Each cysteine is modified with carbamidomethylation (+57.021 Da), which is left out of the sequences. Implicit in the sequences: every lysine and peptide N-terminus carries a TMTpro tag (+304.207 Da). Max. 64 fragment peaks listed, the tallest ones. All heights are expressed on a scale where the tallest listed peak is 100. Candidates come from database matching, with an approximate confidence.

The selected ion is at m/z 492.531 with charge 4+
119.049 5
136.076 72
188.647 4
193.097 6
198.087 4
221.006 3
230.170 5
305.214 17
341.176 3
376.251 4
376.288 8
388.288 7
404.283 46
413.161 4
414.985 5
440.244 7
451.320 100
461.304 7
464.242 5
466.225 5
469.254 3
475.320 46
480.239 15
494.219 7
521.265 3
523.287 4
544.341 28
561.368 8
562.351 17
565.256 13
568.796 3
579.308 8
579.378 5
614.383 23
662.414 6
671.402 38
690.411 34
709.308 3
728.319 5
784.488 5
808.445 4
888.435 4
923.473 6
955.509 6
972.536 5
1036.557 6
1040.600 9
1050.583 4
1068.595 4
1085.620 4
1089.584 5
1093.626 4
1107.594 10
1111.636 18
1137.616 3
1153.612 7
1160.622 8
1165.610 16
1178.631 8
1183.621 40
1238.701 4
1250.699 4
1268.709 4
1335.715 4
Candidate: VASQVAALDLGYK with an aluminium ion in place of three protons (+23.958 Da); the site is not settled
Probability: 90%
From protein: NADH-ubiquinone oxidoreductase 75 kDa subunit, mitochondrial (NDUFS1, A0A9F2R522)
Taxon: Python bivittatus
Observed mass: 1966.095 Da
Fragment annotation:
136.08,Imm-Y
305.21,intact tag
376.29,a1
404.28,b1
451.32,y1
475.32,b2
544.34,b3-H2O
562.35,b3
614.38,y2
662.41,a4
671.40,y3
690.41,b4
784.49,y4
923.47,y5
1036.56,y6
1089.58,y7-H2O
1107.59,y7
1160.62,y8-H2O
1165.61,b9-H2O
1178.63,y8
1183.62,b9
1335.72,b11-H2O

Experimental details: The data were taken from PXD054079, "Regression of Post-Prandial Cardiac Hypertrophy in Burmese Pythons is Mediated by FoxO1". The sample comes from Python bivittatus. Recorded for this sample: material: heart ventricle tissue; mixed: pooled feeding timepoints (TMT multiplex). The peptides come from proteins digested with trypsin. The instrument in this experiment was Q Exactive HF-X. Peaks come from MaxQuant's processed lists, in which most multiply charged fragments are given as 1+.